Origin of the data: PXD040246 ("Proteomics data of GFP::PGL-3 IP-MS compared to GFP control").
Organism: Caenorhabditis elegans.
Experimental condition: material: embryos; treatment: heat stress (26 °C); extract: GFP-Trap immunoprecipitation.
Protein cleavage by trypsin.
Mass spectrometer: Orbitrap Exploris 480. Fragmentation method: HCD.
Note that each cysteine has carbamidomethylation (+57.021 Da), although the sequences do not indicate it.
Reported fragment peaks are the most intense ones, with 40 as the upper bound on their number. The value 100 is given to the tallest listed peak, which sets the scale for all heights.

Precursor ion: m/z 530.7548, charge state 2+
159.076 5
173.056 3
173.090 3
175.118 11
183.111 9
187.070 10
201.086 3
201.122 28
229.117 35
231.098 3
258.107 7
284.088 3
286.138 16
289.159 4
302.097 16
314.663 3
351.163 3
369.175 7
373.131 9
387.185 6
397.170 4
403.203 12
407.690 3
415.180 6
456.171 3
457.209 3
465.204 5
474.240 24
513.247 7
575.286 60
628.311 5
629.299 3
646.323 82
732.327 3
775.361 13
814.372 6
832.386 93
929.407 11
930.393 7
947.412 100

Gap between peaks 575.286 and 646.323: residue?
Observed difference: 71.037. Matching residue: alanine (A). Residue mass: 71.037.

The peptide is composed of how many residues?
A total of 10 residues.

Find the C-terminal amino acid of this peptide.
Arginine (R).

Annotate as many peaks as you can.
- int GE-CO, 159.08
- int DG, 173.06
- int AT, 173.09
- y1, 175.12
- int GE, 187.07
- int EA, 201.09
- a2, 201.12
- b2, 229.12
- int GEA, 258.11
- int DGE-H2O, 284.09
- b3, 286.14
- y2, 289.16
- int DGE, 302.10
- y6-H2O^2, 314.66
- int DGEA, 373.13
- a4, 387.19
- b4-H2O, 397.17
- y3, 403.20
- y8-H2O^2, 407.69
- b4, 415.18
- y4-NH3, 457.21
- y9-H2O^2, 465.20
- y4, 474.24
- y5, 575.29
- y6-H2O, 628.31
- y6-NH3, 629.30
- y6, 646.32
- y7, 775.36
- y8-H2O, 814.37
- y8, 832.39
- y9-H2O, 929.41
- y9-NH3, 930.39
- y9, 947.41

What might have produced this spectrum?
IDGEATANNR
Confidence in the match: very strong
Other possibilities: none

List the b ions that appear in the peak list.
b2, b3 and b4.

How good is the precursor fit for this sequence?
The theoretical value, m/z 530.7545, yields a relative error of +0.5 ppm.